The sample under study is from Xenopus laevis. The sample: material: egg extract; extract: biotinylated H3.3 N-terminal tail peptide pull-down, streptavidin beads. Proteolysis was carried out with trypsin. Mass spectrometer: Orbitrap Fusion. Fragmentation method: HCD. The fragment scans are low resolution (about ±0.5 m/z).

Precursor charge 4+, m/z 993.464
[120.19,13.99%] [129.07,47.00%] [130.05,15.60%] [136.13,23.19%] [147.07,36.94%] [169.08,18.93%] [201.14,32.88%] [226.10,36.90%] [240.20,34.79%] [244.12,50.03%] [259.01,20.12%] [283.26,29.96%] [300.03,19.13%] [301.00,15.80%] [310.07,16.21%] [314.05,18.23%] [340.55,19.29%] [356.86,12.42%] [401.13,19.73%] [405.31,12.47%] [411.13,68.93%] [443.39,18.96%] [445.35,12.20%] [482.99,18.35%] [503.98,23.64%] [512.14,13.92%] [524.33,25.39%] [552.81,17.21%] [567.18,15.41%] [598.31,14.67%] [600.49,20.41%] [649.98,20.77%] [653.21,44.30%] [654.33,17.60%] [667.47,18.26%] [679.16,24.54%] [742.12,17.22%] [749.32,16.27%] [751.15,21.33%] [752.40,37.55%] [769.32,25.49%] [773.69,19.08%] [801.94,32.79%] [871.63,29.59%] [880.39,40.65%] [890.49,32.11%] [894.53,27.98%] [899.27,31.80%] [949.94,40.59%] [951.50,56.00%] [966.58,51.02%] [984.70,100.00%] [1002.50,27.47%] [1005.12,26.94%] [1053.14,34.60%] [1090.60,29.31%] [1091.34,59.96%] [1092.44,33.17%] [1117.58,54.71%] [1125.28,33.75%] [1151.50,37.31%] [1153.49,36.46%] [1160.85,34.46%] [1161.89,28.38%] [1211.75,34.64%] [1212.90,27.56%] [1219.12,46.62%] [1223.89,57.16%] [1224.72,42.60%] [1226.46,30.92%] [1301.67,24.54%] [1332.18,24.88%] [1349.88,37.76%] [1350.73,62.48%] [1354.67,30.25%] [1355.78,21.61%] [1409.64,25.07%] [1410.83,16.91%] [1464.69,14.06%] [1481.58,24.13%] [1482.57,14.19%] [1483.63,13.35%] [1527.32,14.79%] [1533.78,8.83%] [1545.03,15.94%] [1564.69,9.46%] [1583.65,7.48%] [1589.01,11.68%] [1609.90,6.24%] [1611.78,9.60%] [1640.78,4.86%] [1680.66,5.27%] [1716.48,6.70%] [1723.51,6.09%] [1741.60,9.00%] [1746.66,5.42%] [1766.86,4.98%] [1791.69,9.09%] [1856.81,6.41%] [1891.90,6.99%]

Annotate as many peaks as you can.
y1+ 147.07; y2+ 310.07; y3+ 411.13; y4+ 524.33; y5+ 653.21; y6+ 752.40; y7+ 880.39; y8+ 951.50; y10+ 1151.50; y12+ 1409.64; y18+ 1891.90; y21++ 1053.14; b2+ 201.14; b19++ 1005.12; b21++ 1091.34; b32++ 1609.90; y1-H2O+ 129.07; imm(Y) 136.13; y5+ 13C 654.33

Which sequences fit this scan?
{"AEESNKPDEPQEQPDTAAAATPAAAAEEEAAQVEITYK": "secure"}

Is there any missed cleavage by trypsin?
No site was missed.

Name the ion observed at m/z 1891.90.
For m/z 1891.90, the assignment is y18+: the last 18 residues (TPAAAAEEEAAQVEITYK), charge 1+.

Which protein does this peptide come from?
LOC100036826 protein (vat1.S, B1H1N8), residues 23 to 60; it is shared, with other genes numbering 1.

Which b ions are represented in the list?
b2, b19, b21 and b32.